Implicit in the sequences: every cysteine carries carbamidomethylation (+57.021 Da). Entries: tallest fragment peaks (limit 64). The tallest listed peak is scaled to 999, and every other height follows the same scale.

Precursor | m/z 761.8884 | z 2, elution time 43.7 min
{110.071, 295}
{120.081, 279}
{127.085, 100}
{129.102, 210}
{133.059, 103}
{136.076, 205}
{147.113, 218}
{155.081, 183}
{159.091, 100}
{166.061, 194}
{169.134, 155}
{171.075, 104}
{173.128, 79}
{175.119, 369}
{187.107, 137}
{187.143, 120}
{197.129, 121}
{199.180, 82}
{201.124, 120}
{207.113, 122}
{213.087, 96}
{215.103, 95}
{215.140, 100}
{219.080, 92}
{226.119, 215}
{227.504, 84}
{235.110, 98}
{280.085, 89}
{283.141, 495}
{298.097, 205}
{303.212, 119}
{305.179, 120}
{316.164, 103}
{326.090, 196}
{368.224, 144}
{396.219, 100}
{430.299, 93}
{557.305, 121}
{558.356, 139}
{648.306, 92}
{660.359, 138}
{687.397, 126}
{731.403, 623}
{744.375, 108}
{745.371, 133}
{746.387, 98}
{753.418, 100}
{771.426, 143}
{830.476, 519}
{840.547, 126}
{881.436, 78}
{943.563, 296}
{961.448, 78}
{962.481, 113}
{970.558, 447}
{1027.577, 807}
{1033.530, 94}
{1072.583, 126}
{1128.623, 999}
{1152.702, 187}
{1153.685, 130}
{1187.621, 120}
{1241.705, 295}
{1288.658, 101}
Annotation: 175.119 y1 +R, 303.212 y2 +K, 660.359 y5 +EVE, 731.403 y6 +A, 830.476 y7 +V, 943.563 y8 +L, 1072.583 y9 +E, 1187.621 y10 +D, 1288.658 y11 +T, 235.110 b2 +FS, 207.113 a2, 120.081 immonium F
Rank 1: FSTDELVAEVEKR
Posterior probability: 99%
Molecular formula: C66H107N17O24
Share of listed intensity explained: 24%
Protein: Clathrin heavy chain 1 (CLTC, P49951)
Organism: Bos taurus
Neutral mass: 1521.762 Da
Residues whose order the peaks leave open: F1-S2, E9-E11

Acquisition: The sample originates from Bos taurus. Sample details: strain: Holstein; material: rumen epithelium. Cleavage enzyme: trypsin. Fragmentation by HCD; spectra measured on Q Exactive HF.